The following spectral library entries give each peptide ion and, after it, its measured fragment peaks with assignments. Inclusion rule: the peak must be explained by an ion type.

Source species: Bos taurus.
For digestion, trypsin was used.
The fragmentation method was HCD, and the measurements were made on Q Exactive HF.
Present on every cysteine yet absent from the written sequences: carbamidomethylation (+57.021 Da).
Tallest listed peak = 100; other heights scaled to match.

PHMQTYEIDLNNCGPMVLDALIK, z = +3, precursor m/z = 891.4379
```text
> 1457.664 26 (b12+ isotope)
> 1456.656 24 (b12+)
> 1444.721 23 (y13+)
> 1312.652 21 (y12-H2O+)
> 1228.573 29 (b10+)
> 1216.635 33 (y11+)
> 1115.473 60 (b9+)
> 1056.614 100 (y10+)
> 1000.443 21 (b8+)
> 999.582 71 (y9+)
> 887.369 61 (b7+)
> 771.496 30 (y7+)
> 758.328 22 (b6+)
> 729.333 32 (b12++ isotope)
> 728.833 28 (b12++)
> 672.428 57 (y6+)
> 656.829 24 (y12-H2O++)
> 559.344 23 (y5+)
> 558.247 38 (b9++)
> 235.119 26 (b2+)
> 147.113 42 (y1+)
```
Chance of being right: 99%

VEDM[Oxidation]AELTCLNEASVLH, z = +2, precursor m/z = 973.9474
```text
> 1385.674 42 (y12+)
> 1256.645 75 (y11+)
> 1143.550 100 (y10+)
> 1042.497 69 (y9+)
> 882.461 32 (y8+)
> 804.333 18 (b7+)
> 769.375 40 (y7+)
> 691.257 28 (b6+)
> 627.259 22 (b6-CH4SO+)
> 562.209 15 (b5+)
> 526.294 23 (y5+)
> 491.180 18 (b4+)
> 463.146 44 (internal EDM[Oxidation]A)
> 455.260 32 (y4+)
> 368.229 21 (y3+)
> 344.145 38 (b3+)
> 334.108 21 (internal DM[Oxidation]A)
> 269.161 44 (y2+)
> 263.069 19 (internal DM[Oxidation])
> 251.148 17 (y2-H2O+)
> 201.124 18 (a2+)
> 156.077 42 (y1+)
```
Chance of being right: 99%